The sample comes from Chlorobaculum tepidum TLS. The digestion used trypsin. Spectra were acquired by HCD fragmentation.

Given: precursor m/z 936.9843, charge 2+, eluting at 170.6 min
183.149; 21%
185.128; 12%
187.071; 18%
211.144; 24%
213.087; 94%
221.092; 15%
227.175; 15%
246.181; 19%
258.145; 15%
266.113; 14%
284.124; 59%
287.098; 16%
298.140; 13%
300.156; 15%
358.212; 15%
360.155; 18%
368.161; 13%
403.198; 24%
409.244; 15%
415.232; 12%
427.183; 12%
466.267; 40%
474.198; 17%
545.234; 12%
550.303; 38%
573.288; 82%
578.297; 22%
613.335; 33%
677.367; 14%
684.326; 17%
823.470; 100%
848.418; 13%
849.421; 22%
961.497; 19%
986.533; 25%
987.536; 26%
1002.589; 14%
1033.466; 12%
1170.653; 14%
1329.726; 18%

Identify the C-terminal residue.
K (lysine).

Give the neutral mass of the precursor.
It comes to 1871.954 Da, via (m/z − 1.00728) × 2.

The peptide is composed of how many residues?
17 residues.

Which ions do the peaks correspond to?
246.181 (y2) | 409.244 (y3) | 466.267 (y4) | 613.335 (y5) | 823.470 (y7) | 986.533 (y8) | 1170.653 (y10) | 284.124 (b3) | 545.234 (b5) | 266.113 (b3-H2O) | 1033.466 (b10-NH3) | 358.212 (internal-PLF) | 360.155 (internal-PDF) | 368.161 (internal-FGY) | 415.232 (internal-PLFG) | 474.198 (internal-PDFN) | 578.297 (internal-PLFGY) | 677.367 (internal-PLFGYV) | 987.536 (y8 13C)

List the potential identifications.
APDFNGTALYPLFGYVK
Reliability: high, 99%
Probably co-isolated: DALNGDVLLIFQPAEEK, charge 2, m/z 936.49; its peaks: 187.071 (b2) | 300.156 (b3) | 573.288 (y5) | 848.418 (y7) | 961.497 (y8)